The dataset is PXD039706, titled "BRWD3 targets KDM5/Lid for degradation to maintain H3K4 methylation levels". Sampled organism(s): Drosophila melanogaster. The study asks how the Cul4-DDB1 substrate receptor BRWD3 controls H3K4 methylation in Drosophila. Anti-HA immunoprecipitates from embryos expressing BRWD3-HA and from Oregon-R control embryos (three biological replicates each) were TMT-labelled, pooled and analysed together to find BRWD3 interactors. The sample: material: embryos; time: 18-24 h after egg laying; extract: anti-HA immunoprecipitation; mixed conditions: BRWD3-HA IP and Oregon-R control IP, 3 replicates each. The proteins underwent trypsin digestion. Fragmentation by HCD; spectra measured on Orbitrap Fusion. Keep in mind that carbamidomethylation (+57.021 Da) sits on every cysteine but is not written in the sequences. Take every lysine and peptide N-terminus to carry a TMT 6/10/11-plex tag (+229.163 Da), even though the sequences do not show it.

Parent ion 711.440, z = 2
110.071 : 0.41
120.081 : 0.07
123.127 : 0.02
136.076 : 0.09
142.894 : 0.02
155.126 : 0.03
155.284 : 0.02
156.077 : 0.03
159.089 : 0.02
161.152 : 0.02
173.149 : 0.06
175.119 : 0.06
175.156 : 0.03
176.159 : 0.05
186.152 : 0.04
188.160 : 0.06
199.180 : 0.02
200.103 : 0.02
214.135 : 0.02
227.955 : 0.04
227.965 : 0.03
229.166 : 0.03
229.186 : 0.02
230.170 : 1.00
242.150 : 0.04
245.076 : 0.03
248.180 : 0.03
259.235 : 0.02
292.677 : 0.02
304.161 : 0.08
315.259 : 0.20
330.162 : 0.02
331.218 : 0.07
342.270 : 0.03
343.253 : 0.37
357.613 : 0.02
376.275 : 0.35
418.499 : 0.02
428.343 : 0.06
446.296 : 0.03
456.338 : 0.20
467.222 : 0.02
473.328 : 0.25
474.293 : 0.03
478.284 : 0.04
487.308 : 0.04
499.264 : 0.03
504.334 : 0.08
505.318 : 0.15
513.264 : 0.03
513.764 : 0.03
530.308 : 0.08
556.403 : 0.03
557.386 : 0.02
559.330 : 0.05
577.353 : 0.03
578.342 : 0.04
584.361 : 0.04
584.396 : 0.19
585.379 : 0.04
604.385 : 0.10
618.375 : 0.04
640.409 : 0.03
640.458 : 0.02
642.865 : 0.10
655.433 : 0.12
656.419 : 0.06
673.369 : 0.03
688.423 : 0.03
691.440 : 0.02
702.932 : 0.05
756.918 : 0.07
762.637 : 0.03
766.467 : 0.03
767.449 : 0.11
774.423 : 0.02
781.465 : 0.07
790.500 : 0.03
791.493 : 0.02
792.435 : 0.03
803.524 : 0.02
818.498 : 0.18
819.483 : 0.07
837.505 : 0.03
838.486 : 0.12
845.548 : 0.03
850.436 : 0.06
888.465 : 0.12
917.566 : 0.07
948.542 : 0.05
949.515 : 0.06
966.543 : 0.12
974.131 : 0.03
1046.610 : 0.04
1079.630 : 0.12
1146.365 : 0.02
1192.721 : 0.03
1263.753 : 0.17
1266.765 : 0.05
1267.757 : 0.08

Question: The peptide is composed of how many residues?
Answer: The peptide is 8 residues long.

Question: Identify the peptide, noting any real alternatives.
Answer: LIQAYVQ[Deamidated]K [high]

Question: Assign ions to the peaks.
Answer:
Y immonium: 136.076
intact tag: 230.170
a1: 315.259
b1: 343.253
y1: 376.275
a2: 428.343
b2: 456.338
y2-18: 487.308
y2: 505.318
a3: 556.403
b3: 584.396
y3: 604.385
b4: 655.433
p-17(2+): 702.932
y4: 767.449
a5: 790.500
b5: 818.498
y5: 838.486
b6: 917.566
y6-17: 949.515
y6: 966.543
b7: 1046.610
y7: 1079.630